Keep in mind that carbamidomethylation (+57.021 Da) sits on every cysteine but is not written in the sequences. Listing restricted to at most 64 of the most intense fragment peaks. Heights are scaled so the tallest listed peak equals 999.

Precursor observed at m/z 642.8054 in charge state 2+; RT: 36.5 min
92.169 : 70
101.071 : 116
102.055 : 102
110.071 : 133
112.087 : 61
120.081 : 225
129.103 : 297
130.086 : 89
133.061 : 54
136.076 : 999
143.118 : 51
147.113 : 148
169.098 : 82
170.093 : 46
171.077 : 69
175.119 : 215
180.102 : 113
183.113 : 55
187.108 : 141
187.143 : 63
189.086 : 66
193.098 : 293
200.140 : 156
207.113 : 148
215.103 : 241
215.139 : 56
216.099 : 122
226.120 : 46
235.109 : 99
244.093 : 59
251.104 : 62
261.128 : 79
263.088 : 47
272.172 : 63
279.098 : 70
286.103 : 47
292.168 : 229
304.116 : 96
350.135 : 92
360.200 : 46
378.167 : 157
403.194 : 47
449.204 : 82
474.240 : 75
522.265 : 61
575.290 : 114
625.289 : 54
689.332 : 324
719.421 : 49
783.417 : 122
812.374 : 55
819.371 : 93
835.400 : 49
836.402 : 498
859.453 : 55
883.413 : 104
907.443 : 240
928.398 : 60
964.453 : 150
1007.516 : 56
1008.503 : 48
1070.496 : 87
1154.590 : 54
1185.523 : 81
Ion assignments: immonium R-NH3 at 112.087; immonium F at 120.081; immonium Y at 136.076; y_1 at 175.119; a_2 at 187.108; int(YA-CO) at 207.113; b_2 at 215.103; int(NT) at 216.099; int(YA) at 235.109; int(DY-CO) at 251.104; int(DY) at 279.098; int(DYA) at 350.135; y_3 at 360.200; b_3 at 378.167; b_4 at 449.204; y_4 at 474.240; y_5 at 575.290; y_6 at 689.332; y_7-NH3 at 819.371; y_7 at 836.402; y_8 at 907.443; y_9 at 1070.496; y_10 at 1185.523
Possible identities:
1. VDYAFNTNANR: secure
Monoisotopic mass: 1283.5895 Da; Precursor error: +5.3 ppm; Explained intensity: 54%; Protein: Adhesion G protein-coupled receptor L1 (Adgrl1, Q80TR1); Position in protein: 339-349; Organism: Mus musculus; Precursor neutral mass: 1283.596 Da; Order not shown by the fragments: A9-N10

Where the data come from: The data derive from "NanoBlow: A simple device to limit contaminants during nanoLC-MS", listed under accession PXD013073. Taxonomy: Mus musculus. Digestion was done with trypsin. The peptide ions were fragmented by HCD; the mass spectrometer was Q Exactive.